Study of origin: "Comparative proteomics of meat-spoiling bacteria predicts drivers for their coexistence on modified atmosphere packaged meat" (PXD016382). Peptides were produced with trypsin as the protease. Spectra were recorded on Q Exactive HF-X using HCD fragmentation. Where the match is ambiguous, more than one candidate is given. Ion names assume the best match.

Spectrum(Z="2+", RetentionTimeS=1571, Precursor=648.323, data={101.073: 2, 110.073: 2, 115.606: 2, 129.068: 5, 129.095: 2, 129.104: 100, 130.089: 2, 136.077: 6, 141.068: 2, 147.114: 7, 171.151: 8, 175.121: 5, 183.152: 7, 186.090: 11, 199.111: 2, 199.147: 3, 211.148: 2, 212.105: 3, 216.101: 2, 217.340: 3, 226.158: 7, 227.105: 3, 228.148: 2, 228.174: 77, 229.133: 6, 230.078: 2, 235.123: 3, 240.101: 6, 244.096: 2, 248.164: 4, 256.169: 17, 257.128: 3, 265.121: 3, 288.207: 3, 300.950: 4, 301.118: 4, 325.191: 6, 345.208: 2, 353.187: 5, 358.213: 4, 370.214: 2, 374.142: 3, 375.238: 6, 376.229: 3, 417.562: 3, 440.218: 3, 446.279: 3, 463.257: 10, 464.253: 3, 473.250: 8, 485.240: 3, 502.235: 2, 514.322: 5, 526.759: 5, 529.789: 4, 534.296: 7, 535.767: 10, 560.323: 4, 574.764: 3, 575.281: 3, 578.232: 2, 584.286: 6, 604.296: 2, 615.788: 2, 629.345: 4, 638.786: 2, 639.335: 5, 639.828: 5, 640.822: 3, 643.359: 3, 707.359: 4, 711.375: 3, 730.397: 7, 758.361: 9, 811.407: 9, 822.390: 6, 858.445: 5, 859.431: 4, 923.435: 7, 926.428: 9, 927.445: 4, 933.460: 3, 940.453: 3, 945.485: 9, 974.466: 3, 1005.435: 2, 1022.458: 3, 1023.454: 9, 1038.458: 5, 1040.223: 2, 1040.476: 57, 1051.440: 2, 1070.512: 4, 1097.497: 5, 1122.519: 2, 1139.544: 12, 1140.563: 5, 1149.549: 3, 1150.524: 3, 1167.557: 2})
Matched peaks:
147.114: y1
248.164: y2
376.229: y3
463.257: y4
534.296: y5
811.407: y7
926.428: y8
1040.476: y9
1139.544: y10
256.169: b2
370.214: b3
485.240: b4
130.089: y1-NH3
358.213: y3-H2O
1022.458: y9-H2O
1023.454: y9-NH3
1122.519: y10-NH3
353.187: b3-NH3
129.104: a1
228.174: a2
186.090: internal-NA
216.101: internal-SQ
230.078: internal-ND
101.073: imm(Q)
136.077: imm(Y)
Leading candidate: (cam)-VVNDYNASQTK
Probability correct: 65%
Measured neutral mass: 1294.631 Da